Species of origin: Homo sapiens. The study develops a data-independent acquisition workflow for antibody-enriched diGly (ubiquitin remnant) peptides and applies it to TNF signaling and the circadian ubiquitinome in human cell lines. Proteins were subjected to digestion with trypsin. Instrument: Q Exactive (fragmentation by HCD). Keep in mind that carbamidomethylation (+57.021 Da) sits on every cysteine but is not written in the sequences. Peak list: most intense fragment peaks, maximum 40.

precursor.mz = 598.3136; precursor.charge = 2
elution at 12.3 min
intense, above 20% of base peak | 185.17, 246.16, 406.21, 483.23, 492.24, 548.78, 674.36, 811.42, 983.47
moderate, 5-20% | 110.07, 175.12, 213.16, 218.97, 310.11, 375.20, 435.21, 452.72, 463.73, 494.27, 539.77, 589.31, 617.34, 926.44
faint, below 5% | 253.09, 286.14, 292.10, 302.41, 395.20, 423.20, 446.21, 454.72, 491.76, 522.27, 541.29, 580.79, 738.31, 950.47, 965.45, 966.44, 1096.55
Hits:
1. VIGDHGK(+114.04)EAR (99%)
Modifications: a diglycine remnant of ubiquitin on K7; Calculated mass: 1194.6105 Da; Precursor error: +1.8 ppm; Intensity explained: 92%; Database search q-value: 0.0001; From protein: Asparagine synthetase domain-containing protein 1 (ASNSD1, Q9NWL6); Residues: 540-549
Labelled peaks: y1 (175.12) | y2 (246.16) | y3 (375.20) | y4 (617.34) | y5 (674.36) | y6 (811.42) | y6(2+) (406.21) | y7 (926.44) | y7(2+) (463.73) | y8 (983.47) | y8(2+) (492.24) | y9 (1096.55) | y9(2+) (548.78) | b2 (213.16) | b5 (522.27) | b8 (950.47) | y7-18(2+) (454.72) | y8-18 (965.45) | y8-17 (966.44) | y8-18(2+) (483.23) | y9-18(2+) (539.77) | a2 (185.17) | a5 (494.27) | precursor-18(2+) (589.31) | DH internal (253.09) | IGD internal (286.14) | GDH internal (310.11) | IGDH internal (423.20) | H immonium (110.07)